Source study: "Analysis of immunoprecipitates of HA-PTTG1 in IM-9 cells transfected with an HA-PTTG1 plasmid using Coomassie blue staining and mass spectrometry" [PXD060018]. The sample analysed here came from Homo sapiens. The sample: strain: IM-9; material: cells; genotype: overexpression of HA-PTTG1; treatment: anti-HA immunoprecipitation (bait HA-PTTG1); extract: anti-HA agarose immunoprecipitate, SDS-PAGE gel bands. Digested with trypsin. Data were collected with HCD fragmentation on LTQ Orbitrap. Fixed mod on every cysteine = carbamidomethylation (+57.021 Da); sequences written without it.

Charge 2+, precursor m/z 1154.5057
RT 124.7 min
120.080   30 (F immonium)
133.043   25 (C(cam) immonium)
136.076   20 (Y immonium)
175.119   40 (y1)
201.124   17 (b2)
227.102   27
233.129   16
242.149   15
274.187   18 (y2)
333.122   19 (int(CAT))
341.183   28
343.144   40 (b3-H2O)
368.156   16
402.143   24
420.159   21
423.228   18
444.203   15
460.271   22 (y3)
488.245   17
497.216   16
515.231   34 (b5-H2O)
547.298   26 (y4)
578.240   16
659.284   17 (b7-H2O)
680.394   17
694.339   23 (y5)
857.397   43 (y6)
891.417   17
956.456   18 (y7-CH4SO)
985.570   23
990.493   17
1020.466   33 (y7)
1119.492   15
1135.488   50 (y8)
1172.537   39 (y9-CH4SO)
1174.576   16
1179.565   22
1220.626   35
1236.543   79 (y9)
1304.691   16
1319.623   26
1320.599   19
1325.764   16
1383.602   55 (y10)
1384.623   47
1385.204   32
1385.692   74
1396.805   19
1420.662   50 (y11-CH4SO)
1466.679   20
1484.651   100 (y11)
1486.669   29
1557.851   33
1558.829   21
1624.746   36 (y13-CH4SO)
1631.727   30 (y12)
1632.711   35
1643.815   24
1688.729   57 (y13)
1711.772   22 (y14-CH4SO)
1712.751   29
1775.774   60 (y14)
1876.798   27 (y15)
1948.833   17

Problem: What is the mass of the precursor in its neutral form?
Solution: 2306.997 Da, found by subtracting 1.00728 from the m/z and multiplying the difference by 2.

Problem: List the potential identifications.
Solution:
- LSCATSGFTFTDYYM(+15.99)SWVR, probability 99%